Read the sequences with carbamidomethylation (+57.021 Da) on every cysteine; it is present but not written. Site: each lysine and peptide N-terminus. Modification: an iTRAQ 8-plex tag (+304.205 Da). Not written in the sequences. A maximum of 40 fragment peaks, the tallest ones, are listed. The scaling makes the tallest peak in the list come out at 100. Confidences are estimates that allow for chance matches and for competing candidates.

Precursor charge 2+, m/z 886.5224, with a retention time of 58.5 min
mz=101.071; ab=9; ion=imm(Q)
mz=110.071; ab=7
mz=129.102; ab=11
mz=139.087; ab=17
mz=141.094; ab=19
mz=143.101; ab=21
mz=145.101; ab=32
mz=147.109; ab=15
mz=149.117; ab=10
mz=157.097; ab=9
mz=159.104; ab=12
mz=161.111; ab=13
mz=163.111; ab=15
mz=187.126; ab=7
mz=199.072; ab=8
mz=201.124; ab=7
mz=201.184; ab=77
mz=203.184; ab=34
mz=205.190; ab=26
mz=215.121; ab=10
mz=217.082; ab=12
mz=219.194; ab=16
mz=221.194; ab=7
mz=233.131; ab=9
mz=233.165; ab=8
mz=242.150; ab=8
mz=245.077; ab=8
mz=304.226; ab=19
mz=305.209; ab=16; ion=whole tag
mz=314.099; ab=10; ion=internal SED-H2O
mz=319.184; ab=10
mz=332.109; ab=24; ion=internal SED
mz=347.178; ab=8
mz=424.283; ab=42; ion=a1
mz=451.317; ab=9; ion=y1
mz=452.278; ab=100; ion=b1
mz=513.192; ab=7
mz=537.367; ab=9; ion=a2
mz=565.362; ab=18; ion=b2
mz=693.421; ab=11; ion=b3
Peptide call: FIQASEDLLK
Estimated confidence: high
Alternative assignments: LRTRM(ox)TQNK [very low]
The fragments do not clearly separate these candidates.
Molecular formula: C67[13C]14H134N18[15N]2O23 | Precursor mass error: -2.2 ppm | Matched intensity: 35% | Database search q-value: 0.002 | Protein match: Nucleoside diphosphate kinase A (Nme1, Q05982) | Position in protein: 40-49 | Stretches of unproven order: A4-L9

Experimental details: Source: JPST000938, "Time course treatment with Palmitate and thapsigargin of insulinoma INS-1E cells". The sample is from Rattus rattus. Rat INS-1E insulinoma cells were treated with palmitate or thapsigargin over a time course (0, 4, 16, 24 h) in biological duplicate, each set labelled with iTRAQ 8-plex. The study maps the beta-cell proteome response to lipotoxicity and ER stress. The sample: material: INS-1E insulinoma cells; strain: INS-1E. Proteolytic enzyme: trypsin. Instrument = LTQ Orbitrap Velos; fragmentation = HCD.